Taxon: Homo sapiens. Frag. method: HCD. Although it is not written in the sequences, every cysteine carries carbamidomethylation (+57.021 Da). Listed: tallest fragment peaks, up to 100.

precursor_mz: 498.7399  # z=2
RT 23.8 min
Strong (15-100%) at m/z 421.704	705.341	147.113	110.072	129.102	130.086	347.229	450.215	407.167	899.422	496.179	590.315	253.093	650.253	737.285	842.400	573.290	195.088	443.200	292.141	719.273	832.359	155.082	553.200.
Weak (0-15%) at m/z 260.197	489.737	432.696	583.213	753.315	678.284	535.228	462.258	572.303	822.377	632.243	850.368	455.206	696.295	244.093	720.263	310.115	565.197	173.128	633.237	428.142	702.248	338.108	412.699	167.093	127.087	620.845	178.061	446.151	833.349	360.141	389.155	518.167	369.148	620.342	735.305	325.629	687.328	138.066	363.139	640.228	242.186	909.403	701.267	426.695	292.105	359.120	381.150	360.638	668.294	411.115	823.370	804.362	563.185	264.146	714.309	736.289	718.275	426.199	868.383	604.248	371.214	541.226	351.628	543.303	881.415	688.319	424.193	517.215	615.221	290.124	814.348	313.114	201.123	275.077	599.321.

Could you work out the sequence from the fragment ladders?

The precursor ion (m/z 498.7399, charge 2+) has a neutral mass of 995.465 Da.

y series, C-terminal end first, starting from the mass of water plus a proton (19.018):
y1 147.113: +128.095 = K
y2 260.197: +113.084 = L/I
y3 347.229: +87.032 = S
y4 462.258: +115.029 = D
y5 590.315: +128.057 = Q
y6 705.341: +115.026 = D
y7 842.400: +137.059 = H
y8 899.422: +57.022 = G
Step from the last y ion to MH+: 97.05 = P

b ladder from the N-terminus, baseline proton = 1.007:
b2 155.082: +154.075 = a gap (could be G + P, in either order)
b3 292.141: +137.059 = H
b4 407.167: +115.026 = D
b5 535.228: +128.061 = Q
b6 650.253: +115.025 = D
b7 737.285: +87.032 = S
b8 850.368: +113.083 = L/I
Remaining mass between the last b ion and MH+ - H2O: 128.09 = K

It matches PGHDQDSLK, which is 995.467 Da by calculation. Telling L from I takes more than these masses.

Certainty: confident, 99%
What each peak is: y7++ at 421.704, y6+ at 705.341, y1+ at 147.113, H immonium at 110.072, y1-H2O+ at 129.102, y1-NH3+ at 130.086, y3+ at 347.229, y8++ at 450.215, b4+ at 407.167, y8+ at 899.422, internal-HDQD at 496.179, y5+ at 590.315, internal-HD at 253.093, b6+ at 650.253, b7+ at 737.285, y7+ at 842.400, y5-NH3+ at 573.290, internal-GH at 195.088, b3+ at 292.141, b7-H2O+ at 719.273, b8-H2O+ at 832.359, b2+ at 155.082, y2+ at 260.197, precursor-H2O++ at 489.737, b5+ at 535.228, y4+ at 462.258, y5-H2O+ at 572.303, a8+ at 822.377, b6-H2O+ at 632.243, b8+ at 850.368, internal-DQ at 244.093, b7-NH3+ at 720.263, internal-GHD at 310.115, internal-SL-CO at 173.128, y7-H2O++ at 412.699, internal-GH-CO at 167.093, a2+ at 127.087, internal-DQDS at 446.151, b8-NH3+ at 833.349, b7-H2O++ at 360.141, b4-H2O+ at 389.155, b7++ at 369.148, b6++ at 325.629, y6-H2O+ at 687.328, y2-H2O+ at 242.186, internal-DQD at 359.120, internal-HDQ at 381.150, a3+ at 264.146, y8-H2O+ at 881.415, y6-NH3+ at 688.319, b5-H2O+ at 517.215, internal-SL at 201.123